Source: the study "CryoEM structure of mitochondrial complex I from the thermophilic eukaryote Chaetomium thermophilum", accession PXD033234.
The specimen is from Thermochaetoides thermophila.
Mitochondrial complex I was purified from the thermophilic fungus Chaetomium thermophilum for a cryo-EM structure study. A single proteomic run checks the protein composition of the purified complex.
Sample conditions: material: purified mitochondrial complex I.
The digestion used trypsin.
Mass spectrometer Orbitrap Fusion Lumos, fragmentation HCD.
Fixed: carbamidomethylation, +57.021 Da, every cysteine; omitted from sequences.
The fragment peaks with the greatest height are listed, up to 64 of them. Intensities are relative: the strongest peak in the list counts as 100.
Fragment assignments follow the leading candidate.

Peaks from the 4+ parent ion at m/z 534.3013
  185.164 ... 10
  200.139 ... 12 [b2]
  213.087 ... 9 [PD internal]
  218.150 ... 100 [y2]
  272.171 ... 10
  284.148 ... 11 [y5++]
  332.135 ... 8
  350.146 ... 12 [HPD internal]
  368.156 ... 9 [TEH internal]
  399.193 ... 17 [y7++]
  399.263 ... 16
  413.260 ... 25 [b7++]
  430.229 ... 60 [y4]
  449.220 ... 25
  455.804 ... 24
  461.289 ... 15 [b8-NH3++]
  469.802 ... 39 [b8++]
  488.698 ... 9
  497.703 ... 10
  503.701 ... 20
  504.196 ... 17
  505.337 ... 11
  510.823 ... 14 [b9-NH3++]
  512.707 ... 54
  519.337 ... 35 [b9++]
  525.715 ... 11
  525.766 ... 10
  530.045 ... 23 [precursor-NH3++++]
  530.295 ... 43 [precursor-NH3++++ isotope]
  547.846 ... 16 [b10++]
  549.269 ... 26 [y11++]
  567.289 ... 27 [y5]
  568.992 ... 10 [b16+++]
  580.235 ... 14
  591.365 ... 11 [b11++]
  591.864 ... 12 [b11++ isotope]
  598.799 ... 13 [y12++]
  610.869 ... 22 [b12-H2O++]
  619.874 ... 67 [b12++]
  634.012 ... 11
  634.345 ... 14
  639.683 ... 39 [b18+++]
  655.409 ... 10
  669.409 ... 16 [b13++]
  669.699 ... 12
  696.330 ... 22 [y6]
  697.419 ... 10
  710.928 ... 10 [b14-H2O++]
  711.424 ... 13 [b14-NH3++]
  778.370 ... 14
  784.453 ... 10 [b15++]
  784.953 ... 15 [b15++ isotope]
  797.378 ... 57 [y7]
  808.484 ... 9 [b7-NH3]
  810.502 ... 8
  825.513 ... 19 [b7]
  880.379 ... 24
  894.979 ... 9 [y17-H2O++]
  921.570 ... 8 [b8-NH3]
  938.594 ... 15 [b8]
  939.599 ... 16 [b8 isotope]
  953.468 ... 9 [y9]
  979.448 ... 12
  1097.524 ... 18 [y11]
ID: KAKRPMIIVGSGVTEHPDAK (prob. 99%)
Precursor mass error: +1.5 ppm
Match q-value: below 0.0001
Protein: NADH-ubiquinone oxidoreductase 78 kDa subunit, mitochondrial (CTHT_0005960, G0RYA1)
Location: 481-500
Stretches of unproven order: K1-A2, K3-I7, P17-D18, A19-K20